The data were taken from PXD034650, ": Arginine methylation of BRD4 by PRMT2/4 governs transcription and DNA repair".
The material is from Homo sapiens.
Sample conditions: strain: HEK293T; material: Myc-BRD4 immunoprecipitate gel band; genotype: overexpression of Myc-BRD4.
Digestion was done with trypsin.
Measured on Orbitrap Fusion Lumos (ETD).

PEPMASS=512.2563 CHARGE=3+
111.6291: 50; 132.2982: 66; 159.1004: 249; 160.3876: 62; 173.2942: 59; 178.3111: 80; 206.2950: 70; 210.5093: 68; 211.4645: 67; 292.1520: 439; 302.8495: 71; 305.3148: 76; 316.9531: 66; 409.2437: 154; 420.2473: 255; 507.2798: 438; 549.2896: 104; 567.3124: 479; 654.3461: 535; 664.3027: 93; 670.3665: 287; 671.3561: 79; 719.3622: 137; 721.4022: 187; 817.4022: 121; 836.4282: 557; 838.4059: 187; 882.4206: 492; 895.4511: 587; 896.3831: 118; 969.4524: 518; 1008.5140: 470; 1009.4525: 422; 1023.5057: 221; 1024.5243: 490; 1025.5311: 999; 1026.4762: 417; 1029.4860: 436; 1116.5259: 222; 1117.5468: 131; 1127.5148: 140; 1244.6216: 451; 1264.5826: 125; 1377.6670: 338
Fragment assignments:
| m/z | ion |
|---|---|
| 654.3461 | z6 |
| 969.4524 | c8 |
| 882.4206 | c7 |
| 567.3124 | z5 |
| 1244.6216 | z11 |
| 292.1520 | c2 |
| 507.2798 | c4 |
| 1029.4860 | z9 |
| 1377.6670 | c12 |
| 670.3665 | y6 |
| 420.2473 | c3 |
| 159.1004 | z1 |
| 1116.5259 | z10 |
| 409.2437 | z3 |
| 1127.5148 | c10 |
| 719.3622 | c6 |
| 1264.5826 | c11 |
| 817.4022 | z7 |
Top hit: HHKSDPYSTGHLR
Estimated confidence: almost certain
PTMs: none; Monoisotopic mass: 1533.7437 Da; Error: +2.2 ppm; Share of listed intensity explained: 50%; Cleavages seen: 9 of 12; From protein: Bromodomain-containing protein 4 (BRD4, O60885); Location: 1048-1060